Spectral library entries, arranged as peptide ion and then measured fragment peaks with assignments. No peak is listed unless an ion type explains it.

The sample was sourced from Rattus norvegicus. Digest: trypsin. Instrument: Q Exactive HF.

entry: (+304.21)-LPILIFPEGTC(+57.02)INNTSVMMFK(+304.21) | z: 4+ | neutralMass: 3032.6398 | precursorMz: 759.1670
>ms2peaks
120.081 = 437 "immonium F";
227.103 = 47 "int PE";
305.215 = 76 "intact tag";
418.299 = 338 "b1+";
451.320 = 549 "y1+";
515.352 = 58 "b2+";
598.389 = 492 "y2+";
628.436 = 490 "b3+";
658.286 = 51 "int PEGTC(+57.02)I";
729.429 = 303 "y3+";
741.520 = 999 "b4+";
854.603 = 542 "b5+";
860.469 = 313 "y4+";
959.536 = 66 "y5+";
1001.672 = 271 "b6+";
1046.570 = 90 "y6+";
1375.705 = 46 "y9+";
2032.982 = 62 "y15+"
Estimated probability: 99%

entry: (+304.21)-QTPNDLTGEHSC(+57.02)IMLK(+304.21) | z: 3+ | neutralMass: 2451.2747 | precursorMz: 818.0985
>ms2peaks
110.071 = 421 "immonium H";
305.214 = 103 "intact tag";
433.273 = 186 "b1+";
451.320 = 395 "y1+";
534.321 = 278 "b2+";
564.404 = 268 "y2+";
695.445 = 415 "y3+";
808.528 = 182 "y4+";
860.443 = 413 "b5+";
968.560 = 232 "y5+";
973.528 = 136 "b6+";
1055.592 = 391 "y6+";
1074.577 = 155 "b7+";
1192.650 = 250 "y7+";
1260.640 = 399 "b9+";
1397.700 = 236 "b10+";
1479.758 = 148 "y10+";
1484.732 = 182 "b11+";
1592.847 = 92 "y11+";
1616.762 = 160 "a12+";
1626.749 = 175 "b12-H2O+";
1644.761 = 254 "b12+";
1729.851 = 92 "a13+";
1757.842 = 207 "b13+";
1888.887 = 145 "b14+";
1918.968 = 190 "y14+";
2020.012 = 95 "y15+";
2452.281 = 999 "precursor+"
Estimated probability: 99%

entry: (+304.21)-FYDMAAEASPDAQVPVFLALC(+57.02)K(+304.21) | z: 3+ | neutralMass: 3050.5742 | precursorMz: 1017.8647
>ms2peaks
120.081 = 252 "immonium F";
305.214 = 284 "intact tag";
412.182 = 319 "int PDAQ";
451.320 = 629 "y1+";
611.351 = 458 "y2+";
724.435 = 392 "y3+";
730.372 = 323 "b3+";
795.472 = 390 "y4+";
861.411 = 315 "b4+";
932.451 = 656 "b5+";
1003.487 = 366 "b6+";
1132.528 = 613 "b7+";
1203.568 = 434 "b8+";
1251.746 = 999 "y8+";
1272.588 = 226 "b9-H2O+";
1290.598 = 735 "b9+"
Estimated probability: 99%

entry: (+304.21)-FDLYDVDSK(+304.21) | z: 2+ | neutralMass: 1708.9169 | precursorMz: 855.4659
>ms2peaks
120.081 = 188 "immonium F";
305.214 = 275 "intact tag";
451.320 = 421 "y1+";
452.283 = 302 "b1+";
538.352 = 867 "y2+";
567.310 = 835 "b2+";
653.379 = 436 "y3+";
680.394 = 406 "b3+";
752.448 = 606 "y4+";
843.458 = 374 "b4+";
867.474 = 405 "y5+";
958.484 = 999 "b5+";
1030.538 = 367 "y6+";
1057.553 = 407 "b6+";
1172.580 = 875 "b7+"
Estimated probability: 99%

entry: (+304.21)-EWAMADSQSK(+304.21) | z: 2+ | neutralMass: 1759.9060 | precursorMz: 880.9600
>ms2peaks
305.214 = 64 "intact tag";
406.262 = 43 "a1+";
434.256 = 225 "b1+";
451.319 = 89 "y1+";
538.351 = 122 "y2+";
592.341 = 40 "a2+";
620.336 = 138 "b2+";
663.378 = 32 "a3+";
666.410 = 45 "y3+";
691.373 = 215 "b3+";
753.442 = 248 "y4+";
794.418 = 26 "a4+";
822.413 = 168 "b4+";
868.469 = 106 "y5+";
871.954 = 46 "precursor-H2O++";
893.450 = 97 "b5+";
939.506 = 137 "y6+";
1008.477 = 244 "b6+";
1070.547 = 131 "y7+";
1095.509 = 56 "b7+";
1141.584 = 99 "y8+";
1205.557 = 24 "b8-H2O+";
1223.568 = 67 "b8+";
1310.600 = 45 "b9+";
1760.911 = 999 "precursor+"
Estimated probability: 99%

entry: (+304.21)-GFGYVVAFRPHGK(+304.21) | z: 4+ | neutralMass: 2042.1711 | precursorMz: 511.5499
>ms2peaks
110.071 = 123 "immonium H";
120.081 = 117 "immonium F";
136.076 = 774 "immonium Y";
305.214 = 64 "intact tag";
362.237 = 121 "b1+";
375.214 = 47 "int AFR";
451.320 = 124 "y1+";
474.282 = 53 "int VAFR";
508.341 = 88 "y2+";
509.304 = 147 "b2+";
566.326 = 879 "b3+";
701.394 = 380 "a4+";
729.389 = 855 "b4+";
742.453 = 180 "y4+";
800.462 = 48 "a5+";
828.457 = 234 "b5+";
1045.621 = 234 "y6+";
1116.659 = 853 "y7+";
1215.727 = 999 "y8+";
1314.797 = 269 "y9+"
Estimated probability: 99%